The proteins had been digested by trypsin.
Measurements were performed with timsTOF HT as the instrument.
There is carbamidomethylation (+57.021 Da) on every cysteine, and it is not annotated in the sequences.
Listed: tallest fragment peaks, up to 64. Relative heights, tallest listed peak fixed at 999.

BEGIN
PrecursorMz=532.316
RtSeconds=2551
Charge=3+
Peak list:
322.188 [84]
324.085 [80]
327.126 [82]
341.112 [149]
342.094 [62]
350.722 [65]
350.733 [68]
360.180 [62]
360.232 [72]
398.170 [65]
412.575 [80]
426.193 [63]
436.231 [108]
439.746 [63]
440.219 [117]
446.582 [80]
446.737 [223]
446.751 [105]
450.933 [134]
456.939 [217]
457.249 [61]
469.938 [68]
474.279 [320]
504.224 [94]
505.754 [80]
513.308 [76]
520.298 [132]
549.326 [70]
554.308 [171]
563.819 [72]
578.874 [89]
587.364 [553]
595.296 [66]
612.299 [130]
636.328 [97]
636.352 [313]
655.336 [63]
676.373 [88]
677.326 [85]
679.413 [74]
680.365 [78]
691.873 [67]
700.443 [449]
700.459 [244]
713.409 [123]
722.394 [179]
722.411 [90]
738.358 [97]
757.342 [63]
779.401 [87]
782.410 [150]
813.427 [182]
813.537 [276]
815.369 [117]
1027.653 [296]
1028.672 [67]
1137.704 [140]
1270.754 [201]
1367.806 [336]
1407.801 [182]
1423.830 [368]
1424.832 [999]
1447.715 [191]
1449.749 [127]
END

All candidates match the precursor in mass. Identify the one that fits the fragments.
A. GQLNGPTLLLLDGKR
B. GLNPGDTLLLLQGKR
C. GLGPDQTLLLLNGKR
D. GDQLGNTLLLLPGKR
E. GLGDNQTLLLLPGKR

GLGPDQTLLLLNGKR, candidate C.

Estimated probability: 0.99
Ion assignments: 1424.832 y13 | 587.364 y5 | 700.443 y6 | 1367.806 y12 | 474.279 y4 | 1027.653 y9 | 813.537 y7 | 1270.754 y11 | 1407.801 y13-NH3 | 782.410 b8 | 1137.704 y10-H2O | 440.219 b5 | 513.308 y14³⁺ | 360.232 y3 | 350.722 y6²⁺ | 398.170 int(GPDQ) | 457.249 y4-NH3